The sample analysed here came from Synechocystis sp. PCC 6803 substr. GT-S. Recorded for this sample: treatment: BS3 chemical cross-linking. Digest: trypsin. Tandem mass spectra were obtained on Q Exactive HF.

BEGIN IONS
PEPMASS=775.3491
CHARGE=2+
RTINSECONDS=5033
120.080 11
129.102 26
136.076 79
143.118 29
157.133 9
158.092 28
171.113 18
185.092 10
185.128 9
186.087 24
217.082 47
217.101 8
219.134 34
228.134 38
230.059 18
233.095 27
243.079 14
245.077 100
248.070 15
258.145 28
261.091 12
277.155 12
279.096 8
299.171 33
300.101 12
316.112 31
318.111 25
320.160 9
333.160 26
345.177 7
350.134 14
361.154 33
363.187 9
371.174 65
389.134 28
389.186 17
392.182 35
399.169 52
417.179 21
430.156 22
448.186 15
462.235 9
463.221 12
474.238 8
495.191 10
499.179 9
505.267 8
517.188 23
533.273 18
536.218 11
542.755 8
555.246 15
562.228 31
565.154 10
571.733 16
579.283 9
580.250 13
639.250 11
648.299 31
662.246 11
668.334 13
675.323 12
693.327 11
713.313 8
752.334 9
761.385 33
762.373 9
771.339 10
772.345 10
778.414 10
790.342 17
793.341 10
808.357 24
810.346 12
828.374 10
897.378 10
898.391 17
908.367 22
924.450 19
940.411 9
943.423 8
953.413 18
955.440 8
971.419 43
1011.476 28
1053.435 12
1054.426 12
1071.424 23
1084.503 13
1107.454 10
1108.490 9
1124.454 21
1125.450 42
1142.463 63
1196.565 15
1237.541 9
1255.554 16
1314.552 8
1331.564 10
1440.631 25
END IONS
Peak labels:
Imm-Y 136.076
y2 219.134
int(CSG-H2O) 230.059
a2 233.095
b2-H2O 243.079
int(CSG) 248.070
y3-H2O 258.145
b2 261.091
b3-H2O 300.101
b3 318.111
int(GVY) 320.160
y4-H2O 345.177
int(ICSG) 361.154
y4 363.187
a4 389.186
int(YLD) 392.182
b4-H2O 399.169
b4 417.179
y5-H2O 448.186
int(DYIC) 495.191
int(LDYI) 505.267
int(YLDY) 555.246
b5-H2O 562.228
y6 579.283
b5 580.250
b6-H2O 675.323
b6 693.327
b7-H2O 790.342
b7 808.357
a8 943.423
b8-H2O 953.413
b8 971.419
b9 1084.503
b12 1331.564
Likeliest peptide: EMGVYLDYICSGLS
Match probability: 99%
Formula: C68H104N14O23S2; Monoisotopic mass: 1548.6840 Da; Mass error: -0.2 ppm; Bonds covered: 10 of 13; From protein: Allophycocyanin beta chain (apcB, Q01952); Position in protein: 148-161